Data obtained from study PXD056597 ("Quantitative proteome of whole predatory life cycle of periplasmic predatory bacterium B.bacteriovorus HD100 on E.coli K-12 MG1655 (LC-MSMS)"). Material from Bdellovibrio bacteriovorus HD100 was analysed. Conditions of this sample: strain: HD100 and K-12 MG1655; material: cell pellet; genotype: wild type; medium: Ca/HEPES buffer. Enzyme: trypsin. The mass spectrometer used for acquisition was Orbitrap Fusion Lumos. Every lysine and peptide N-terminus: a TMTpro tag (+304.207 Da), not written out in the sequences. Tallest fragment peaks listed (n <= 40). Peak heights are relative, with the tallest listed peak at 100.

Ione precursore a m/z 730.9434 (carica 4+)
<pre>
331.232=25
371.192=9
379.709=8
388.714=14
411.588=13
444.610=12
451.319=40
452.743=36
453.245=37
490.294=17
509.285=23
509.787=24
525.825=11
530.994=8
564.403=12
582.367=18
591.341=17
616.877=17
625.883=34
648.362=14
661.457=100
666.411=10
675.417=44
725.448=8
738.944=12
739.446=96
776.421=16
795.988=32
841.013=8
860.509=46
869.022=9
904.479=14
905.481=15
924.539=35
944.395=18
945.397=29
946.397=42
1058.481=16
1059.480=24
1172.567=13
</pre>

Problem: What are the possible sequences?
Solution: SKPELSVQLEQLGELPIK, probability 0.99

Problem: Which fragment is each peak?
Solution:
331.232	y3++
371.192	int(QLE)
451.319	y1
525.825	b4++
564.403	y2
582.367	b5++
616.877	b6-H2O++
625.883	b6++
661.457	y3
666.411	b7-H2O++
675.417	b7++
739.446	b8++
795.988	b9++
860.509	b10++
924.539	b11++
Probable co-eluting peptide: GQTGQQLLLGAYSEMMR/3 at m/z 729.71, with b2 490.294, b3 591.341, b4 648.362, b5 776.421, b6 904.479, y8 944.395